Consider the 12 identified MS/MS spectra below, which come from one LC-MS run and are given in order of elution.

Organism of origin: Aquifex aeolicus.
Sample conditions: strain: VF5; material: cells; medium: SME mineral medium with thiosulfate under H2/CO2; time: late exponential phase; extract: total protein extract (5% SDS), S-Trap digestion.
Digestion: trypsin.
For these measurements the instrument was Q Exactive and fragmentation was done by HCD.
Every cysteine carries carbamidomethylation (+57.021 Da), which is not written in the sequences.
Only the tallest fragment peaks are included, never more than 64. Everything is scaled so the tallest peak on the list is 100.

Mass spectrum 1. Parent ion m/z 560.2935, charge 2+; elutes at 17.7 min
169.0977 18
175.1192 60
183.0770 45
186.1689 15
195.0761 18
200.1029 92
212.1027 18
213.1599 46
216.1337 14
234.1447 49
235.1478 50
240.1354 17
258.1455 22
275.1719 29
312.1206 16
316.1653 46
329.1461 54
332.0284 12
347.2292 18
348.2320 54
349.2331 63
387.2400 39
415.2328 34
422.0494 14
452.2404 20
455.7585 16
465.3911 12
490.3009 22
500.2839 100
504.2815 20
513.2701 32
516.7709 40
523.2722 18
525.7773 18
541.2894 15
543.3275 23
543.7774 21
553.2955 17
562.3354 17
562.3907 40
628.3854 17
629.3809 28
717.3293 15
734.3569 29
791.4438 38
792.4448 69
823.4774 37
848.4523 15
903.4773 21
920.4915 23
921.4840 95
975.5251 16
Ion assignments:
175.1192 → y1 +R
500.2839 → y4 +PID
628.3854 → y5 +K
791.4438 → y6 +Y
920.4915 → y7 +E
200.1029 → b2 +AQ
329.1461 → b3 +E
183.0770 → b2-NH3
312.1206 → b3-NH3
Best match: AQEYKPIDR (near certain)
Mods: none
Error: +0.4 ppm
Cleavages seen: 5 of 8
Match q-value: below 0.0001
From protein: ATP-dependent 6-phosphofructokinase (pfkA, O67605)

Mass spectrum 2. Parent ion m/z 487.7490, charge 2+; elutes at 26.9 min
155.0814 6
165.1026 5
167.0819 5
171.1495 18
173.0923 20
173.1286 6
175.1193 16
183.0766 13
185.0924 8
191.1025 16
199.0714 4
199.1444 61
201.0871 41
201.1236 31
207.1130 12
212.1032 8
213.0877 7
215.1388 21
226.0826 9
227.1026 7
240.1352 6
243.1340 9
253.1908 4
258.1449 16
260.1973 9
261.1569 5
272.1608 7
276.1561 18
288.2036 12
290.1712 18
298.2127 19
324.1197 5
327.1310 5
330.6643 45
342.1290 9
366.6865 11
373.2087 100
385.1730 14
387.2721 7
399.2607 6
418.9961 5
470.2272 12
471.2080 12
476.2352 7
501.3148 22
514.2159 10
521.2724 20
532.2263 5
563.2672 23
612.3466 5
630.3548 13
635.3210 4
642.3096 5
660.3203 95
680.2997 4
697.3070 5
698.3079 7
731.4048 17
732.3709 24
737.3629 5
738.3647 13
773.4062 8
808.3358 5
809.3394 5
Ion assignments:
175.1193 → y1 +R
288.2036 → y2 +L
387.2721 → y3 +V
501.3148 → y4 +N
630.3548 → y5 +E
731.4048 → y6 +T
612.3466 → y5-H2O
226.0826 → b2-H2O
327.1310 → b3-H2O
Best match: ENTENVLR (very likely)
Mods: none
Error: +0.6 ppm
Cleavages seen: 6 of 7
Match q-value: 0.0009
From protein: ABC transporter (HlyB subfamily) (abcT5, O67184)

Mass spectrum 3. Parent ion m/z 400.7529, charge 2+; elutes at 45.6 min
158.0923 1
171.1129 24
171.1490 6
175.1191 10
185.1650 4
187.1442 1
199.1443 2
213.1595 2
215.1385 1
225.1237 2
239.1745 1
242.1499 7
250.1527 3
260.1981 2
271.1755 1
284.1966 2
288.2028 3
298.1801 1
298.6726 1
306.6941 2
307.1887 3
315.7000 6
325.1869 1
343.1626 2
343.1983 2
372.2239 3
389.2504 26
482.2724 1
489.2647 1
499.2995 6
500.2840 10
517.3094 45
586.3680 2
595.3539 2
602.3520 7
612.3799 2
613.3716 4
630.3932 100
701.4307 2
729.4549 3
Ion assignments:
175.1191 → y1 +R
288.2028 → y2 +L
389.2504 → y3 +T
517.3094 → y4 +Q
630.3932 → y5 +L
315.7000 → y5++
729.4549 → y6 +V
171.1129 → b2 +AV
284.1966 → b3 +L
158.0923 → y1-NH3
271.1755 → y2-NH3
372.2239 → y3-NH3
499.2995 → y4-H2O
500.2840 → y4-NH3
250.1527 → y4-H2O++
612.3799 → y5-H2O
613.3716 → y5-NH3
306.6941 → y5-H2O++
307.1887 → y5-NH3++
185.1650 → internal-VL-CO
187.1442 → internal-TL-CO
213.1595 → internal-VL
215.1385 → internal-TL
242.1499 → internal-LQ
325.1869 → internal-LQT-H2O
343.1983 → internal-LQT
Best match: AVLQTLR (near certain)
Mods: none
Error: -0.4 ppm
Cleavages seen: 6 of 6
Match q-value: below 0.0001
From protein: DUF2267 domain-containing protein (aq_888, O67038)

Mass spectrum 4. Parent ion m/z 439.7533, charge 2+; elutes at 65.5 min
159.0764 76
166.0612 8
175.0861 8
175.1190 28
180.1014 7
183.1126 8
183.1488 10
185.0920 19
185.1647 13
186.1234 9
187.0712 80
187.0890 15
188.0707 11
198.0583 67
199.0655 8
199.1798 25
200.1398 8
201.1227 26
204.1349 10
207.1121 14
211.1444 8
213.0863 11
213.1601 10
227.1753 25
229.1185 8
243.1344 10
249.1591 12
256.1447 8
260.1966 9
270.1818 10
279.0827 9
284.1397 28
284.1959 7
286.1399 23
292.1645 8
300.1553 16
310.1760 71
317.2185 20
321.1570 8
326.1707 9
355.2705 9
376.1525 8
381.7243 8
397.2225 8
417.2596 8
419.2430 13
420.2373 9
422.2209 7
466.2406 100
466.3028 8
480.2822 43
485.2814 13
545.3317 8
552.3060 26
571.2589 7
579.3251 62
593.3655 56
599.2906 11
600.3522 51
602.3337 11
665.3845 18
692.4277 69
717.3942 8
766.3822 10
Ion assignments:
310.1760 → y2 +YK
480.2822 → y4 +GI
593.3655 → y5 +L
692.4277 → y6 +V
187.0712 → b2 +GE
286.1399 → b3 +V
292.1645 → y2-H2O
159.0764 → a2
270.1818 → internal-VLG
284.1959 → internal-LGI
Best match: GEVLGIYK (very likely)
Mods: none
Error: +1.3 ppm
Cleavages seen: 4 of 7
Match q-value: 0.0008
From protein: Glutamine-dependent NAD(+) synthetase (nadE, O67091)

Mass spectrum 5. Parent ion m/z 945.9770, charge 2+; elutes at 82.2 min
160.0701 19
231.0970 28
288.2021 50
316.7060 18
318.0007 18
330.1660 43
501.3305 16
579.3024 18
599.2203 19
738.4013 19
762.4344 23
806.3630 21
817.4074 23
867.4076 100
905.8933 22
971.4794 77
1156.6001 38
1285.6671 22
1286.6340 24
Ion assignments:
288.2021 → y2 +LR
971.4794 → y8
1156.6001 → y10 +GK
231.0970 → b2 +TE
330.1660 → b3 +V
Best match: TEVYIEGKPVNEEDLR (very likely)
Mods: none
Error: +1.3 ppm
Cleavages seen: 5 of 15
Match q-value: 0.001
From protein: Cytidylate kinase (cmk, O67907)

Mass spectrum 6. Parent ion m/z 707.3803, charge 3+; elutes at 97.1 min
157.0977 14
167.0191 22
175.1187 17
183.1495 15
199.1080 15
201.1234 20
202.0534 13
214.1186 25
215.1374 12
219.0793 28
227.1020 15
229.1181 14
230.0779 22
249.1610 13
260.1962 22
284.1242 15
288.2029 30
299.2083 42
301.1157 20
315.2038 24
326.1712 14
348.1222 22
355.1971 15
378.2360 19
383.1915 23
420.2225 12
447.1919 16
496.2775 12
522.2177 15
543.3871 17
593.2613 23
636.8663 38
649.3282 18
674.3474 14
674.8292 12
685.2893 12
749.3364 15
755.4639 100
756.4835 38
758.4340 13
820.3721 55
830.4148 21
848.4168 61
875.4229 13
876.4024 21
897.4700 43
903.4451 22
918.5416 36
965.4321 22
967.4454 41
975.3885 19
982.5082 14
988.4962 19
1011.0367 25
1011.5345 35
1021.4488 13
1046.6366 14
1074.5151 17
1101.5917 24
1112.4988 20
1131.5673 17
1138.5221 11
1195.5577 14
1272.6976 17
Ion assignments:
260.1962 → y2 +IK
543.3871 → y5 +AVL
755.4639 → y7 +PD
378.2360 → y7++
918.5416 → y8 +Y
1046.6366 → y9 +K
1272.6976 → y11 +PE
636.8663 → y11++
758.4340 → y13++ +KD
897.4700 → y15++ +YD
982.5082 → y17++ +GI
1011.0367 → y18++ +G
157.0977 → b2 +VG
214.1186 → b3 +G
848.4168 → b8
1074.5151 → b10 +PE
830.4148 → b8-H2O
674.8292 → b12-NH3++
284.1242 → internal-PDA
355.1971 → internal-PEK
383.1915 → internal-PDAV
496.2775 → internal-PDAVL
522.2177 → internal-YDKD
1011.5345 → y18++ 13C
Best match: VGGIYDKDPEKYPDAVLIK (near certain)
Mods: none
Error: -0.5 ppm
Cleavages seen: 11 of 18
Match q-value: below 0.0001
From protein: Uridylate kinase (pyrH, O66929)

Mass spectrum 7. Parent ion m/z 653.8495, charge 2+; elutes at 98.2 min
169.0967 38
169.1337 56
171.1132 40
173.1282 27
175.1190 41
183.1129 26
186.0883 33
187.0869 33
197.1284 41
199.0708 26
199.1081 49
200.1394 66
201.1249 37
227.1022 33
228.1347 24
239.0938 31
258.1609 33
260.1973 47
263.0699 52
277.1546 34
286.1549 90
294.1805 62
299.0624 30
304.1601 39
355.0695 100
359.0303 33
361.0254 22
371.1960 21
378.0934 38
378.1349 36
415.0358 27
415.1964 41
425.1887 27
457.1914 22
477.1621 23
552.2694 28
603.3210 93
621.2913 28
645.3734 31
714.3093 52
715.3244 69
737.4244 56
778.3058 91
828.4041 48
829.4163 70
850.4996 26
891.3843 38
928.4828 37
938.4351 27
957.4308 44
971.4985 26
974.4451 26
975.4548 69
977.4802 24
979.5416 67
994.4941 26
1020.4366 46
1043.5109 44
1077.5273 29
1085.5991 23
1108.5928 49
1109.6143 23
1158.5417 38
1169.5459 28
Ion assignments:
260.1973 → y2 +IK
737.4244 → y6
850.4996 → y7 +L
979.5416 → y8 +E
1108.5928 → y9 +E
603.3210 → y10++ +P
199.1081 → b2 +TP
457.1914 → b4 +EE
552.2694 → b5-H2O
171.1132 → a2
Best match: TPEELSNLYIK (near certain)
Mods: none
Error: +2.2 ppm
Cleavages seen: 6 of 10
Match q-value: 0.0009
From protein: Cation efflux (AcrB/AcrD/AcrF family) (acrD4, O66977)

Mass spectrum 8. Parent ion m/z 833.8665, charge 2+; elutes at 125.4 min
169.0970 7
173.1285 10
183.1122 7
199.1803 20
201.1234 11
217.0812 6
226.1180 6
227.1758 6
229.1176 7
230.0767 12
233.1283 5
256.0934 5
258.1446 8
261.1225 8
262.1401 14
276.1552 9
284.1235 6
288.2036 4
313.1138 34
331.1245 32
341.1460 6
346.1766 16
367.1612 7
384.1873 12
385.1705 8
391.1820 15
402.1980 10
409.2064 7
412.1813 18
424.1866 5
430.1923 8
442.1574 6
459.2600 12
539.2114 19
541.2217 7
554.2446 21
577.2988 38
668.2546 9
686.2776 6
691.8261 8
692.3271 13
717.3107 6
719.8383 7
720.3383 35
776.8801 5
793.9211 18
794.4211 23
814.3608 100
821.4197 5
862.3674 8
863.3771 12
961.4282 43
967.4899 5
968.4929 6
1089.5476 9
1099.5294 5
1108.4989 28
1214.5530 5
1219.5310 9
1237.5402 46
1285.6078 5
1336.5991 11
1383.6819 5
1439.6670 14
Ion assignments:
276.1552 → y2 +EK
391.1820 → y3 +D
554.2446 → y4 +Y
717.3107 → y5 +Y
814.3608 → y6 +P
961.4282 → y7 +F
1108.4989 → y8 +F
1237.5402 → y9 +E
1336.5991 → y10 +V
230.0767 → b3 +GGD
331.1245 → b4 +T
430.1923 → b5 +V
258.1446 → y2-H2O
1219.5310 → y9-H2O
313.1138 → b4-H2O
412.1813 → b5-H2O
541.2217 → b6-H2O
402.1980 → a5
173.1285 → internal-TV-CO
183.1122 → internal-TV-H2O
201.1234 → internal-TV
217.0812 → internal-DT
229.1176 → internal-VE
233.1283 → internal-PY-CO
261.1225 → internal-PY
424.1866 → internal-EFF
442.1574 → internal-YYD
539.2114 → internal-PYYD
668.2546 → internal-PYYDE
Best match: GGDTVEFFPYYDEK (near certain)
Mods: none
Error: -0.9 ppm
Cleavages seen: 10 of 13
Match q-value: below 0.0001
From protein: Signal peptidase I (lepB, O67088)
Further peaks fit a co-eluting peptide: LIGPADMFKDPAFDK [z=2] - b2 227.1758, y2 262.1401, y3 409.2064, y5 577.2988, y6 692.3271, y8 967.4899

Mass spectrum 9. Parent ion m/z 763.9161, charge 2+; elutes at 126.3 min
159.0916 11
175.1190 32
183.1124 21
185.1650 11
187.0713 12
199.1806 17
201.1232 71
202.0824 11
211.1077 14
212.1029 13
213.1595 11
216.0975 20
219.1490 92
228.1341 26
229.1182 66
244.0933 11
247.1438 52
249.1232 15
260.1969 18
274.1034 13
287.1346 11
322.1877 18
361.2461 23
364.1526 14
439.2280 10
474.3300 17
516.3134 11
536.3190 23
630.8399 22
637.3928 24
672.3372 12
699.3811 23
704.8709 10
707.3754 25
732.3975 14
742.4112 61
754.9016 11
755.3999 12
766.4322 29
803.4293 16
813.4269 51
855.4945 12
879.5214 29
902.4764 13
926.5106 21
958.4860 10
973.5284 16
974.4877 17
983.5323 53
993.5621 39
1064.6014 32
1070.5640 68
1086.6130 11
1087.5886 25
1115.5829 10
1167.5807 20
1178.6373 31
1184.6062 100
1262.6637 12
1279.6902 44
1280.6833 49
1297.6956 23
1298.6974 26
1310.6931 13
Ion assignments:
175.1190 → y1 +R
742.4112 → y6
855.4945 → y7 +I
707.3754 → y12++
672.3372 → b6
755.3999 → prec-NH3++
Best match: IPNSM(+15.99)LIPLDELR (very likely)
Mods: oxidation on M5
Error: +0.2 ppm
Cleavages seen: 4 of 12
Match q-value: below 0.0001
From protein: Rhodanese domain-containing protein (aq_477, O66774)

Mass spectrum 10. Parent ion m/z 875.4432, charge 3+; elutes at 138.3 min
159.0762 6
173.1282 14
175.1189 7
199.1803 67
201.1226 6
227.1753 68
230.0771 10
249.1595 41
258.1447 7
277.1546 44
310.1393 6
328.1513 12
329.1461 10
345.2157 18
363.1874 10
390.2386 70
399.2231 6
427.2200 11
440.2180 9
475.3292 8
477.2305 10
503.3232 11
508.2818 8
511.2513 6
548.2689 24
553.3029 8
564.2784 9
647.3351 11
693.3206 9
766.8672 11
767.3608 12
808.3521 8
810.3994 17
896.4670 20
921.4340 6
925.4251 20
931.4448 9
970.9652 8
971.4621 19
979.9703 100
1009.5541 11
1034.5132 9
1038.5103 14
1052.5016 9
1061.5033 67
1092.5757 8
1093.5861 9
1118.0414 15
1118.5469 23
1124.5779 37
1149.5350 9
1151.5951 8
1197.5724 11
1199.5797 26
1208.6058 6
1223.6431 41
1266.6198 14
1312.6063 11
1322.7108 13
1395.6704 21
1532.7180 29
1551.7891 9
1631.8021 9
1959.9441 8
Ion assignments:
363.1874 → y3 +SEK
477.2305 → y4 +N
548.2689 → y5 +A
647.3351 → y6 +V
810.3994 → y7 +Y
925.4251 → y8 +D
1038.5103 → y9 +I
1151.5951 → y10 +L
1266.6198 → y11 +D
1395.6704 → y12 +E
1532.7180 → y13 +H
766.8672 → y13++
1631.8021 → y14 +V
931.4448 → y16++ +TE
979.9703 → y17++ +P
1061.5033 → y18++ +Y
1118.0414 → y19++ +L
1199.5797 → y20++ +Y
227.1753 → b2 +LL
390.2386 → b3 +Y
503.3232 → b4 +L
258.1447 → y2-H2O
970.9652 → y17-H2O++
971.4621 → y17-NH3++
1052.5016 → y18-H2O++
199.1803 → a2
475.3292 → a4
249.1595 → internal-LY-CO
277.1546 → internal-LY
310.1393 → internal-PTE-H2O
328.1513 → internal-PTE
427.2200 → internal-PTEV
440.2180 → internal-YLY
553.3029 → internal-LYLY
564.2784 → internal-PTEVH
693.3206 → internal-PTEVHE
1118.5469 → y19++ 13C
Best match: LLYLYPTEVHEDLIDYVANSEK (near certain)
Mods: none
Error: +0.8 ppm
Cleavages seen: 17 of 21
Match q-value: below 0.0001
From protein: Ribosomal protein uS12 methylthiotransferase RimO (rimO, O67016)

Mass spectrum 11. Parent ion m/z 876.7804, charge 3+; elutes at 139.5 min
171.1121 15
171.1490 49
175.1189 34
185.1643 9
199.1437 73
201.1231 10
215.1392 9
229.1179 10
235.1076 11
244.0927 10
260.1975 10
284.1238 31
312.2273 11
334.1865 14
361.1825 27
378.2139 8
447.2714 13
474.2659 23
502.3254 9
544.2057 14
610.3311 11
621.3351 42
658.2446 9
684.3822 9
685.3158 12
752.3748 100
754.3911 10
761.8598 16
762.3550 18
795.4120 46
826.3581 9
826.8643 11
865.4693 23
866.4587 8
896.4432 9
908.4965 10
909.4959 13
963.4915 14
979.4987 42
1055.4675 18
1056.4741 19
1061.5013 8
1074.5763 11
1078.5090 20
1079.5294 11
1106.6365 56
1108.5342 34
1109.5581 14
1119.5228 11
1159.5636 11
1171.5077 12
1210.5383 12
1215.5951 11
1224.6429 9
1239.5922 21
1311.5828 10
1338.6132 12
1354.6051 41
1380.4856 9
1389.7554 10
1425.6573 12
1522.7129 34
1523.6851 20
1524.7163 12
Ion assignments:
175.1189 → y1 +R
361.1825 → y3 +AD
474.2659 → y4 +L
621.3351 → y5 +F
752.3748 → y6 +M
865.4693 → y7 +I
979.4987 → y8 +N
1108.5342 → y9 +E
1239.5922 → y10 +M
1354.6051 → y11 +D
1425.6573 → y12 +A
1522.7129 → y13 +P
761.8598 → y13++
1215.5951 → y21++
199.1437 → b2 +VV
312.2273 → b3 +I
1106.6365 → b10
1389.7554 → b13 +PAD
171.1490 → a2
244.0927 → internal-EN
284.1238 → internal-PAD
334.1865 → internal-PVH
447.2714 → internal-IPVH
544.2057 → internal-PADME
610.3311 → internal-PVHLY
658.2446 → internal-PADMEN
762.3550 → y13++ 13C
Best match: VVIPVHLYGQPADMENIMFLADR (near certain)
Mods: none
Error: -1.8 ppm
Cleavages seen: 14 of 22
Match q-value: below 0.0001
From protein: Transcriptional regulator (DegT/DnrJ/Eryc1 family) (degT, O67617)

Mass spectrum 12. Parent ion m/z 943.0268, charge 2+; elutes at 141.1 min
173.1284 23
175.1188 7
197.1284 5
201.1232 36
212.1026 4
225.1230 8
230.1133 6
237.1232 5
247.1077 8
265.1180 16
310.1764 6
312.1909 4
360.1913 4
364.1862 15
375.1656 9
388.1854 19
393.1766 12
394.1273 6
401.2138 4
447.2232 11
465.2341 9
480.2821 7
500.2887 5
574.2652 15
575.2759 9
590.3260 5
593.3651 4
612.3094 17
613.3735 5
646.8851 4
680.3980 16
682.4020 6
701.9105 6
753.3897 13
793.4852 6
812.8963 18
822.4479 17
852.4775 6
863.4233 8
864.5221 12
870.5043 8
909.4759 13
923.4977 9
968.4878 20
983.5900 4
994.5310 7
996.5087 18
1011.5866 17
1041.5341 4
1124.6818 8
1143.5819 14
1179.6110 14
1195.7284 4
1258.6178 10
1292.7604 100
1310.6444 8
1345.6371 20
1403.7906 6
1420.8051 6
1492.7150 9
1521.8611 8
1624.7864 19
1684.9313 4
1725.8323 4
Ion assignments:
310.1764 → y2 +YK
480.2821 → y4 +GI
593.3651 → y5 +L
680.3980 → y6 +S
793.4852 → y7 +I
864.5221 → y8 +A
1011.5866 → y9 +F
1124.6818 → y10 +L
1292.7604 → y12 +PA
646.8851 → y12++
1521.8611 → y14 +TQ
1684.9313 → y15 +Y
201.1232 → b2 +TV
364.1862 → b3 +Y
465.2341 → b4 +T
1403.7906 → y13-NH3
701.9105 → y13-H2O++
447.2232 → b4-H2O
173.1284 → a2
212.1026 → internal-TQ-H2O
230.1133 → internal-TQ
237.1232 → internal-YT-CO
247.1077 → internal-YT-H2O
265.1180 → internal-YT
375.1656 → internal-YTQ-H2O
393.1766 → internal-YTQ
500.2887 → internal-PALFA
613.3735 → internal-PALFAI
Best match: TVYTQPALFAISLGIYK (near certain)
Mods: none
Error: -0.3 ppm
Cleavages seen: 12 of 16
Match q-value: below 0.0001
From protein: Malonyl CoA-acyl carrier protein transacylase (fabD, O67041)